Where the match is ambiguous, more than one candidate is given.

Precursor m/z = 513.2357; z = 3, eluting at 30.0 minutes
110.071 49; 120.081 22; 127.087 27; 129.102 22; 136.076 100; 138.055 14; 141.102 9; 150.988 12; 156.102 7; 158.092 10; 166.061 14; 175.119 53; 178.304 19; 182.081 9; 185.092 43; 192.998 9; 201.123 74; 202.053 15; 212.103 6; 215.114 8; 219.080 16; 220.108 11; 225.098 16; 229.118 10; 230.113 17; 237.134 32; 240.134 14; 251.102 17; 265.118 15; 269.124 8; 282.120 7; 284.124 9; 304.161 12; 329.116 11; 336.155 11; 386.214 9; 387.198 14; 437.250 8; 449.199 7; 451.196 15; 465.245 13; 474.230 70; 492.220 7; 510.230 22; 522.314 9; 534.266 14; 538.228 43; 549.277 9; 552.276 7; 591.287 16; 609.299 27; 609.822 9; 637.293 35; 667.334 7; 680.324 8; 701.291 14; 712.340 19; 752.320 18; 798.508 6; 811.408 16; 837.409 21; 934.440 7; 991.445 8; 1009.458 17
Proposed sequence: DIVHSGLDYSM(ox)ER (99%)
Mods: oxidation on M11; Formula: C64H100N18O24S; Error: -1.7 ppm; Measured neutral mass: 1536.685 Da; Order not shown by the fragments: D1-I2, V3-H4, L7-D8
Marked peaks:
y1	175.119
y2	304.161
y3	451.196
y4	538.228
y5	701.291
b2	229.118
b4	465.245
b5	552.276
b6	609.299
b8	837.409
y1-17	158.092
y3-64	387.198
y4-64	474.230
y5-64	637.293
y6-64	752.320
y9-64	1009.458
b5-18	534.266
b6-18	591.287
a2	201.123
a4	437.250
int. HSG	282.120
int. GLDY	449.199
imm H	110.071
imm Y	136.076

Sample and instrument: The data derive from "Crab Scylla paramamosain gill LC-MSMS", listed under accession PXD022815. Sample origin: Scylla paramamosain. Protein cleavage by trypsin. Run on Orbitrap Fusion Lumos, fragmented with HCD.